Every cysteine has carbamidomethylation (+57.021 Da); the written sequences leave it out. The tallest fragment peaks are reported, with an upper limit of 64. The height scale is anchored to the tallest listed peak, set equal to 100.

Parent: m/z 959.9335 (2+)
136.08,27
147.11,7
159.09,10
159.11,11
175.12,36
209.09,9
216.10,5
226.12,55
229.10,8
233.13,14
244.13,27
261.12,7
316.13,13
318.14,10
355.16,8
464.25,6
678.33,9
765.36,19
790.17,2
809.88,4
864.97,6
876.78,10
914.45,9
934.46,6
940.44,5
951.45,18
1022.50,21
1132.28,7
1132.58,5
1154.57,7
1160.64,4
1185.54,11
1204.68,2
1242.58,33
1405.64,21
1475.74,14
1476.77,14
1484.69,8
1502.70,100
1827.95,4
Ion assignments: {"Imm-Y": 136.08, "y(1)": 175.12, "int(PY-CO)": 233.13, "int(DK)": 244.13, "int(PY)": 261.12, "int(PYG)": 318.14, "y(7)": 765.36, "y(9)": 951.45, "y(10)": 1022.50, "y(12)": 1242.58, "y(13)": 1405.64, "y(14)-H2O": 1484.69, "y(14)": 1502.70}
Leading candidate: [Acetyl]-MDKPYGYASVSMSGIDR
Confidence: almost certain
Modifications: acetylation on the N-terminus; Precursor mass error: -4.0 ppm; Explained intensity: 58%; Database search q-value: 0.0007; Observed mass: 1917.852 Da

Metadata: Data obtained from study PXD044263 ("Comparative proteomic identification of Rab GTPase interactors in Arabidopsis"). Biological source: Arabidopsis thaliana. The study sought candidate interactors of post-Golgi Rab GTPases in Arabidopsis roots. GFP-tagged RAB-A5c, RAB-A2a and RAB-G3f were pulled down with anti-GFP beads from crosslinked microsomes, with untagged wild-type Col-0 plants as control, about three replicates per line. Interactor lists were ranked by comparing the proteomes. Protease: trypsin. Mass spectrometer: Q Exactive.